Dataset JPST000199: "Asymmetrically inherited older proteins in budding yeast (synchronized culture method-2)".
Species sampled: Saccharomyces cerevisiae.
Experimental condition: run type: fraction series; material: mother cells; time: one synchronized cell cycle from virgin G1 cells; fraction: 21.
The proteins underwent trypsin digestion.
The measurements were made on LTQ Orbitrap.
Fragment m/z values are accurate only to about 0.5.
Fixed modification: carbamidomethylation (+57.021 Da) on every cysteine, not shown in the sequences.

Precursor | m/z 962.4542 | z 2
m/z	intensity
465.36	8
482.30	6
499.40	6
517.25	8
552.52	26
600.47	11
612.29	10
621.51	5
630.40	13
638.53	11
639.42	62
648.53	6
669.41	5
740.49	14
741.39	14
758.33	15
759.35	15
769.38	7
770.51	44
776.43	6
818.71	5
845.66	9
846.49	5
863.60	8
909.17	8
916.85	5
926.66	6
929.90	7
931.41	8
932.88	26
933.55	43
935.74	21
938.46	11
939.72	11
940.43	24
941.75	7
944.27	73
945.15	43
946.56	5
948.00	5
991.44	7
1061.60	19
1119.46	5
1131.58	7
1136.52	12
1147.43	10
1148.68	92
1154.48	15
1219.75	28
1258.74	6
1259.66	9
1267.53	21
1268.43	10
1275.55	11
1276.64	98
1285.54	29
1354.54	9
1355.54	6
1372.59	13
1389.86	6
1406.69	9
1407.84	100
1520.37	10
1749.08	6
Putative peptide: TNSTIMGASQYMSSNGLR(+6) (99%)
PTMs: a heavy SILAC label on R18; Molecular formula: C71[13C]6H128N24O29S2; Monoisotopic mass: 1922.8922 Da; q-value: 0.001; Taxon: Saccharomyces cerevisiae; Order not shown by the fragments: T1-I5, N15-R18
Assigned peaks: 465.36: y4 | 499.40: b5-H2O | 517.25: b5 | 552.52: y5 | 621.51: y6-H2O | 630.40: b6-H2O | 639.42: y6 | 648.53: b6 | 758.33: b8-H2O | 770.51: y7 | 776.43: b8 | 863.60: b9 | 933.55: y8 | 991.44: b10 | 1061.60: y9 | 1131.58: y10-NH3 | 1136.52: b11-H2O | 1148.68: y10 | 1154.48: b11 | 1219.75: y11 | 1258.74: y12-H2O | 1259.66: y12-NH3 | 1267.53: b12-H2O | 1268.43: b12-H2O M+1 | 1276.64: y12 | 1285.54: b12 | 1354.54: b13-H2O | 1372.59: b13 | 1389.86: y13-H2O | 1407.84: y13